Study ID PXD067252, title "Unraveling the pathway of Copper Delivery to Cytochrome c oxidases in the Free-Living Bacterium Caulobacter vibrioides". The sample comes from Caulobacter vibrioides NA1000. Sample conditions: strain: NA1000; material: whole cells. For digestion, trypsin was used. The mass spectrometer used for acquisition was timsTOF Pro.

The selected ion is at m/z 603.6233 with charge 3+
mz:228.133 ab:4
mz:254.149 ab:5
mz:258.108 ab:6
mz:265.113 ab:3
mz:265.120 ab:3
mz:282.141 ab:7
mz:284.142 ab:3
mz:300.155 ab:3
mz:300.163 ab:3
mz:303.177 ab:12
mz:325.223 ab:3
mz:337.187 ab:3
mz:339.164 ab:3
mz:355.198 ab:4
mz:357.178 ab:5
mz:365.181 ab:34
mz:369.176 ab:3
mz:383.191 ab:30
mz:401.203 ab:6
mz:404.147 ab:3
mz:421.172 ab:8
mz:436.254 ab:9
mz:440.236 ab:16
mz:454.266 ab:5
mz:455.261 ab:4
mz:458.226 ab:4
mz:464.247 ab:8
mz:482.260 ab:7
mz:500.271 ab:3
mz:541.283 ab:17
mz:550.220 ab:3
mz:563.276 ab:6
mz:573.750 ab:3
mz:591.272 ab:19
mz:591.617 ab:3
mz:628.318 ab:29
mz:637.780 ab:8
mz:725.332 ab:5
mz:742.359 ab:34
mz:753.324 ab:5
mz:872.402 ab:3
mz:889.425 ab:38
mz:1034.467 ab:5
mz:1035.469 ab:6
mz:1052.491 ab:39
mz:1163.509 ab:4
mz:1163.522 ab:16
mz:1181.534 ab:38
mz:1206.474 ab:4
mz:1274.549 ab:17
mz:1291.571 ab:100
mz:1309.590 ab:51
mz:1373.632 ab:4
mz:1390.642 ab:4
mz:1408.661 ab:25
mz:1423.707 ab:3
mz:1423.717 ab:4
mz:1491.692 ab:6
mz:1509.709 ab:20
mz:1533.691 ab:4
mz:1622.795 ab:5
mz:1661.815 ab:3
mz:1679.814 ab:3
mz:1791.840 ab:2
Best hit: EGLTVQEYFNSTHGAR, probability 0.99
Chemical formula: C78H117N23O27
Bonds covered: 12 of 15
Protein match: DNA-directed RNA polymerase subunit beta' (rpoC, Q9AAU1)
Residues: 761-776
Protein's organism: Caulobacter vibrioides
Order not fixed by the main ion series: N10-S11, G14-R16
Ions assigned:
ion	m/z
y3 +GAR	303.177
y4 +H	440.236
y5 +T	541.283
y7 +NS	742.359
y8 +F	889.425
y9 +Y	1052.491
y10++ +E	591.272
y11 +Q	1309.590
y12 +V	1408.661
y13 +T	1509.709
y14 +L	1622.795
y15 +G	1679.814
b3 +EGL	300.155
b4 +T	401.203
b5 +V	500.271
y7-NH3	725.332
y8-NH3	872.402
y9-NH3	1035.469
y11-H2O	1291.571
y12-H2O	1390.642
y13-H2O	1491.692
y15-H2O	1661.815
b3-H2O	282.141
b4-H2O	383.191
b5-H2O	482.260
int(VQ)	228.133
int(QE)	258.108
int(VQE-H2O)	339.164
int(VQE)	357.178
int(QEY)	421.172
int(TVQE)	458.226